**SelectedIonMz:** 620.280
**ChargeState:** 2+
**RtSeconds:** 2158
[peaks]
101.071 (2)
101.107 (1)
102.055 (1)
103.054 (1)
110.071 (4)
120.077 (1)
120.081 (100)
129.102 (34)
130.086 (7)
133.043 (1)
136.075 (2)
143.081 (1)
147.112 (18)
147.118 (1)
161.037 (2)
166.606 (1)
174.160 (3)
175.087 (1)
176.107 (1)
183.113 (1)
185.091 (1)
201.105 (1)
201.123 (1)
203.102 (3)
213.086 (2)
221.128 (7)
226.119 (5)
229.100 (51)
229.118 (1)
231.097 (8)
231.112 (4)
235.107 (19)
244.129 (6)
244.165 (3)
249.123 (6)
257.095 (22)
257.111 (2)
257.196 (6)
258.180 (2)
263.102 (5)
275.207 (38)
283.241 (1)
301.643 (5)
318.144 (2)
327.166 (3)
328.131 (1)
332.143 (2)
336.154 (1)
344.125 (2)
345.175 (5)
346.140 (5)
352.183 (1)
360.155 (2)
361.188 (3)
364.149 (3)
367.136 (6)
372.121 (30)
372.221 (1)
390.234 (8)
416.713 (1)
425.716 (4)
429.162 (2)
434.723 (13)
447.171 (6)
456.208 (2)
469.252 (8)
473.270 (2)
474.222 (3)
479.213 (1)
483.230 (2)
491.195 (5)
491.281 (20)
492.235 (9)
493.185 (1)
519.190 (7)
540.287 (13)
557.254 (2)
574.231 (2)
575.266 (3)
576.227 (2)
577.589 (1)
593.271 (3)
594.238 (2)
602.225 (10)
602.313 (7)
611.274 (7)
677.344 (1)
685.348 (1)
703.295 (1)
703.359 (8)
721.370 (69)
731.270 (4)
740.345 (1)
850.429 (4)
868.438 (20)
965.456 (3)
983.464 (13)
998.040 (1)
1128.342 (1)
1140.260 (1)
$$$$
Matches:
* C[+39.9949]LDFTETDKK	likely
Observed mass: 1238.545 Da
Fragment matches:
101.107 K immonium
102.055 E immonium
120.081 F immonium
129.102 y1-H2O
130.086 y1-NH3
147.112 y1
201.123 int(LD-CO)
203.102 int(TE-CO)
213.086 int(TE-H2O)
221.128 int(FT-CO)
229.100 a2
229.118 int(LD)
231.097 int(TE)
231.112 int(FT-H2O)
235.107 int(DF-CO)
244.129 int(DK)
249.123 int(FT)
257.095 b2
257.196 y2-H2O
258.180 y2-NH3
263.102 int(DF)
275.207 y2
327.166 int(TDK-H2O)
332.143 int(TET)
344.125 a3
345.175 int(TDK)
346.140 int(DFT-H2O)
352.183 y6-H2O++
361.188 y6++
364.149 int(DFT)
372.121 b3
372.221 y3-H2O
390.234 y3
425.716 y7-H2O++
434.723 y7++
447.171 int(TETD)
473.270 y4-H2O
479.213 int(FTET)
483.230 y8-H2O++
491.195 a4
491.281 y4
492.235 y8++
519.190 b4
602.225 b5-H2O
602.313 y5-H2O
611.274 precursor-H2O++
703.359 y6-H2O
721.370 y6
731.270 b6-H2O
850.429 y7-H2O
868.438 y7
965.456 y8-H2O
983.464 y8

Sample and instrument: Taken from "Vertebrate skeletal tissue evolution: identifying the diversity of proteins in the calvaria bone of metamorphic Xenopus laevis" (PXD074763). The sample derives from Xenopus laevis. The digestion used trypsin. Mass spectrometer: Q Exactive HF-X. Fragmentation method: HCD.